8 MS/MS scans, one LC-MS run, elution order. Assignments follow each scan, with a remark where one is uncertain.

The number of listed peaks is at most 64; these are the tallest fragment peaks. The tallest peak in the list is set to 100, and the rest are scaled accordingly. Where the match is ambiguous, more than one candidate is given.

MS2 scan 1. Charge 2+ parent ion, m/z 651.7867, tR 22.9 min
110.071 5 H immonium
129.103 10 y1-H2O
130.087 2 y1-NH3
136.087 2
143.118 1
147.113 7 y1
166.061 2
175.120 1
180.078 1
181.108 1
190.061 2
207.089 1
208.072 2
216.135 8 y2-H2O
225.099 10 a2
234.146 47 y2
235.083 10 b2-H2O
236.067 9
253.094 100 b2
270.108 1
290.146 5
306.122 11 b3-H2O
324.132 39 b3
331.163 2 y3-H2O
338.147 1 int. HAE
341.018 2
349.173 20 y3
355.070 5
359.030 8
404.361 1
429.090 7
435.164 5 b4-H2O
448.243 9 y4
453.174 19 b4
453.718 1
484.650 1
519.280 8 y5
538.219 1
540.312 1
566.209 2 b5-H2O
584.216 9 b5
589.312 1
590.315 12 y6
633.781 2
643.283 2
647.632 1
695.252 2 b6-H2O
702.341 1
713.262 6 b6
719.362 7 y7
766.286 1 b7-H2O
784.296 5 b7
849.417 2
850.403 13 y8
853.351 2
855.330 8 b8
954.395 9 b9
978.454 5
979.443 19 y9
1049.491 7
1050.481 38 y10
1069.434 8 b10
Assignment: DHAEMQ[Deamidated]AAVDSK [99%]
Molecular formula: C52H83N15O22S
Precursor neutral mass: 1301.559 Da

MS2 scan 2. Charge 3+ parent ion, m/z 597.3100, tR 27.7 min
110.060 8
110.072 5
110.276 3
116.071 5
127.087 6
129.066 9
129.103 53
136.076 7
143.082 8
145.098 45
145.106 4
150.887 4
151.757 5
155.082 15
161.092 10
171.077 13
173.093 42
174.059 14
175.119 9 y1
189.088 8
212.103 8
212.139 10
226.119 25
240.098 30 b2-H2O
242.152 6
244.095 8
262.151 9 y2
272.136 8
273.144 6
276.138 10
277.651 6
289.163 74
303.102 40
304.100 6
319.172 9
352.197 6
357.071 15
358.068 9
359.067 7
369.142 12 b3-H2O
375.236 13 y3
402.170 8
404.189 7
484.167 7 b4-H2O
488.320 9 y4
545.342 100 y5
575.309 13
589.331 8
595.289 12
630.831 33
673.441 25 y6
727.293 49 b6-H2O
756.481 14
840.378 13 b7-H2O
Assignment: Q[Deamidated]QEDKDIQMKGIISR [55%]; alternatively QQ[Deamidated]EDKDIQMKGIISR [15%]; alternatively QQEDKDIQ[Deamidated]MKGIISR [15%]
Precursor neutral mass: 1788.908 Da

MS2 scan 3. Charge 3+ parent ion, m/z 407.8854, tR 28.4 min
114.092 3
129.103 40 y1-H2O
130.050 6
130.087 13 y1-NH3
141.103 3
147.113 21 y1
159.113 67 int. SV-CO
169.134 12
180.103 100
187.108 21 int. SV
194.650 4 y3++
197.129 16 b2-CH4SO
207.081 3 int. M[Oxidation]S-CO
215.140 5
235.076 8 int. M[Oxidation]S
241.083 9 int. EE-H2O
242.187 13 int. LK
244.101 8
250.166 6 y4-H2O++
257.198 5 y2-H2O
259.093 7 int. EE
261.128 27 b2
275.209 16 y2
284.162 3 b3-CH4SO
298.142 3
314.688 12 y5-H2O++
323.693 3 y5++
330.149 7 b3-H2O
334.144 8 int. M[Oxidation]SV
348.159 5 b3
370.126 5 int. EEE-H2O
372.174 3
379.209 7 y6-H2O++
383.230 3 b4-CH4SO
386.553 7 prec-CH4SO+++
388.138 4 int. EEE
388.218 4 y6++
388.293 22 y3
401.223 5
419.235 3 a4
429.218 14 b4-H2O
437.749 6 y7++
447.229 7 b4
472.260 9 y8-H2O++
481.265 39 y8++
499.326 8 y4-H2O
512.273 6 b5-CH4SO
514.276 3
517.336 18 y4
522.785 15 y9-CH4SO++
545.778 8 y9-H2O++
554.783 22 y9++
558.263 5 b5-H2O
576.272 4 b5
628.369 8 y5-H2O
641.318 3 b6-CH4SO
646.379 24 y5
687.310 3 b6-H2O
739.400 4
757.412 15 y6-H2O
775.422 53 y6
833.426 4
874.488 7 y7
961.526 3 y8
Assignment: LM[Oxidation]SVEEELKK [99%]
Molecular formula: C52H92N12O19S
Precursor neutral mass: 1220.634 Da

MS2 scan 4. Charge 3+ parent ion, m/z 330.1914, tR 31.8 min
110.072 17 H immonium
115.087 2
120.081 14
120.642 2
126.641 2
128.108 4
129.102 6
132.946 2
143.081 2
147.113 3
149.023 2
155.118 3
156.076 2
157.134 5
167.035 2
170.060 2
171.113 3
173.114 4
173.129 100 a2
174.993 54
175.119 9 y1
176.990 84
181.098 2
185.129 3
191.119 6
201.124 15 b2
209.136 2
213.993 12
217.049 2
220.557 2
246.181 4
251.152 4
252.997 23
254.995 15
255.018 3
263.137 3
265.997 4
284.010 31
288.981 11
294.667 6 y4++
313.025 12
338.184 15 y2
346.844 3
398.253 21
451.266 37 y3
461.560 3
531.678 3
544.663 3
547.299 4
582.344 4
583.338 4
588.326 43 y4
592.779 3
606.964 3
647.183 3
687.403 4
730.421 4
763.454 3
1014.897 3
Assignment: TVTVHLYR [99%]
Molecular formula: C45H73N13O12
Precursor neutral mass: 987.552 Da

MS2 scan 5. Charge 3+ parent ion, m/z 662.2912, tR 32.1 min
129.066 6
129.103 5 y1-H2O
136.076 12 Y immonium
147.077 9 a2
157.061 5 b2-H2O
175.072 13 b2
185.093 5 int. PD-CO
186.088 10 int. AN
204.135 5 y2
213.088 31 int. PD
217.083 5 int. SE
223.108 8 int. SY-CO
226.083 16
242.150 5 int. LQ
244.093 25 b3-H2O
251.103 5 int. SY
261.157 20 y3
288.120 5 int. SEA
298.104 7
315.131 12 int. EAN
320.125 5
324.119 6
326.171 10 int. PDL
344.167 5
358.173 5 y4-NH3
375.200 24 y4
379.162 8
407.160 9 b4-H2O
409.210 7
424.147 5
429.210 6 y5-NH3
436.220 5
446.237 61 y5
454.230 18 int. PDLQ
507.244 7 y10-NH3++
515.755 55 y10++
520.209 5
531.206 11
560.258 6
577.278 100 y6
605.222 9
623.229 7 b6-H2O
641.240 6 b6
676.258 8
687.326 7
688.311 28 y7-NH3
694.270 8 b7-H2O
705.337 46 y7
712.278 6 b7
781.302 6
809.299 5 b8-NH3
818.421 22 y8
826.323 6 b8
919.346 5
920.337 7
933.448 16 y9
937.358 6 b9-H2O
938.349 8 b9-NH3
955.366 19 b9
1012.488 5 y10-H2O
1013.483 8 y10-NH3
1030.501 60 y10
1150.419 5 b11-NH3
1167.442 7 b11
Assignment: SSSYSEANEPDLQMANGGK [99%]
Molecular formula: C80H125N23O34S
Precursor neutral mass: 1983.852 Da

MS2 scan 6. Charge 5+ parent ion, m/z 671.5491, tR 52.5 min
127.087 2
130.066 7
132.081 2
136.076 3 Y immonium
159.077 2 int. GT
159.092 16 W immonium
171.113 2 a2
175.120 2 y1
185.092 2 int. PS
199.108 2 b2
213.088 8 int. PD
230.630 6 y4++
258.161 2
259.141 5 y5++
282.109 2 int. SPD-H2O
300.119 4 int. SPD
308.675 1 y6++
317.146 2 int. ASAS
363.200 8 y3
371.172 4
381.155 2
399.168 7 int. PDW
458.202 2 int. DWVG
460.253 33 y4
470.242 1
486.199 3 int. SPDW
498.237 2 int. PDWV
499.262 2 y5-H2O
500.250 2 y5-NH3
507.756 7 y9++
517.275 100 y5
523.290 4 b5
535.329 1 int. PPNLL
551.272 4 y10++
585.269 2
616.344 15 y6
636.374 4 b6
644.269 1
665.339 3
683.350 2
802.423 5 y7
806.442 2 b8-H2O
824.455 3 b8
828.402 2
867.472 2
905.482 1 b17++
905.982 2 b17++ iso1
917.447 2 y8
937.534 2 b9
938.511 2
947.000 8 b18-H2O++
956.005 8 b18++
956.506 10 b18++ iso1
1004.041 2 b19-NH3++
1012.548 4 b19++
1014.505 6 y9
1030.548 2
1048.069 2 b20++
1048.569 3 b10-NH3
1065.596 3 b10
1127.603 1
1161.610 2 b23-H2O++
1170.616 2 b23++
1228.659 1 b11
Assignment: TPPNLLSTLQYPRPSSGTLASASPDWVGPSTR [99%]
Molecular formula: C148H233N41O48
Precursor neutral mass: 3352.709 Da

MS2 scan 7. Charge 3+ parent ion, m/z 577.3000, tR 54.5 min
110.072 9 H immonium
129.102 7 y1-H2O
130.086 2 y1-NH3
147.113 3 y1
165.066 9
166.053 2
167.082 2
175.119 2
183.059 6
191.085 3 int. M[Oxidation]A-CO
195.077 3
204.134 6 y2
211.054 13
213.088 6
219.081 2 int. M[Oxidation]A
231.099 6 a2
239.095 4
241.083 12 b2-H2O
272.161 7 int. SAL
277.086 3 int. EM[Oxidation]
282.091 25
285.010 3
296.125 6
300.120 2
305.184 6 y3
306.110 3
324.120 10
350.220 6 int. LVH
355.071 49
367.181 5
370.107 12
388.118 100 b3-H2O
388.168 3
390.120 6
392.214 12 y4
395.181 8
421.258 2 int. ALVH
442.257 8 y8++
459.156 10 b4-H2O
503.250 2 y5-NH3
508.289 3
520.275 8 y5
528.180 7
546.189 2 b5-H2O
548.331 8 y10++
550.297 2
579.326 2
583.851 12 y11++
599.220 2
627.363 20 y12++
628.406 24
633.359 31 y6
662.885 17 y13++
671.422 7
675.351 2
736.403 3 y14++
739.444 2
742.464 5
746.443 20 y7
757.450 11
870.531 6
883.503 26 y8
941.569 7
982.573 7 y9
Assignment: EEM[Oxidation]ASALVHILQSTGK [99%]
Molecular formula: C73H124N20O26S
Precursor neutral mass: 1728.878 Da

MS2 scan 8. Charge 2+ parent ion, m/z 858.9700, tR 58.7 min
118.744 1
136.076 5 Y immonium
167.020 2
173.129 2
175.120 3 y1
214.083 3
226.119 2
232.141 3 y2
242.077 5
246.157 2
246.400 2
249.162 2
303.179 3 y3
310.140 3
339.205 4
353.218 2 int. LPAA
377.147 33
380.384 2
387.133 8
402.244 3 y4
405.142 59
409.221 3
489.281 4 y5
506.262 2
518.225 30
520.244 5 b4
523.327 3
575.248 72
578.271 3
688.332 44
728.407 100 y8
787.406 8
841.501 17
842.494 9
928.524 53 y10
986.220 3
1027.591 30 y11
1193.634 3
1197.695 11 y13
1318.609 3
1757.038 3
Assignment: [Acetyl]-NSYLGLVSLPAASVAGR [99%]
Molecular formula: C76H125N21O24
Precursor neutral mass: 1715.925 Da

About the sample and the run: Sample source (organism): Homo sapiens. The digesting enzyme was trypsin. Fragmentation technique: HCD.